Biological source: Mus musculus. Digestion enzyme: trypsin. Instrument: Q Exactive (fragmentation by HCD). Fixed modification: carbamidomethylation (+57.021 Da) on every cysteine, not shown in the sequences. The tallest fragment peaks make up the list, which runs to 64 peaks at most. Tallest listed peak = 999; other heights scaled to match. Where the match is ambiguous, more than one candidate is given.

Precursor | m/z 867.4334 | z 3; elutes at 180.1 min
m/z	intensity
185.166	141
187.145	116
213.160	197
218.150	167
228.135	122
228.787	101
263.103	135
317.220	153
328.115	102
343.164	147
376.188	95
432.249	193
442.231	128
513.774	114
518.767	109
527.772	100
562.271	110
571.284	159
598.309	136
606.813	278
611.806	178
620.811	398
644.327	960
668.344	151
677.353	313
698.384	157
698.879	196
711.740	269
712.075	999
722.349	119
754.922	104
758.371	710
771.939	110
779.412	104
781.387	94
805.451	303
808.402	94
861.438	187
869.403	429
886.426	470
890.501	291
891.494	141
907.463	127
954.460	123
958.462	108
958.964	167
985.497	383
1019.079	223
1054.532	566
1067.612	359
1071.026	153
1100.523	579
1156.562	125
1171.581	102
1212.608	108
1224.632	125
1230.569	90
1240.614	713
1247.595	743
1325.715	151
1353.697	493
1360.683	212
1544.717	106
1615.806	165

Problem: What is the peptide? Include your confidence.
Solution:
1) TGTTVYRQFWIFDVQNPDDVAK: 0.99

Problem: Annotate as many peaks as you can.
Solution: 218.150 = y2, 228.135 = internal VQ, 263.103 = internal FD, 317.220 = y3, 328.115 = internal PDD, 343.164 = b4-H2O, 376.188 = internal IFD, 432.249 = y4, 442.231 = b5-H2O, 518.767 = b9-H2O++, 527.772 = b9++, 562.271 = internal WIFD, 611.806 = b10-H2O++, 620.811 = b10++, 644.327 = y6, 668.344 = b11-H2O++, 677.353 = b11++, 758.371 = y7, 779.412 = b7, 808.402 = b13++, 861.438 = p-H2O+++, 869.403 = y8-NH3, 886.426 = y8, 907.463 = b8, 985.497 = y9, 1054.532 = b9, 1071.026 = y17++, 1100.523 = y10, 1212.608 = y20-H2O++, 1230.569 = y11-NH3, 1240.614 = b10, 1247.595 = y11, 1353.697 = b11, 1360.683 = y12, 1615.806 = b13

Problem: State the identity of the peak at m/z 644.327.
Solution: The peak at m/z 644.327 is assigned to y6, which represents the last 6 residues (PDDVAK), charge 1+.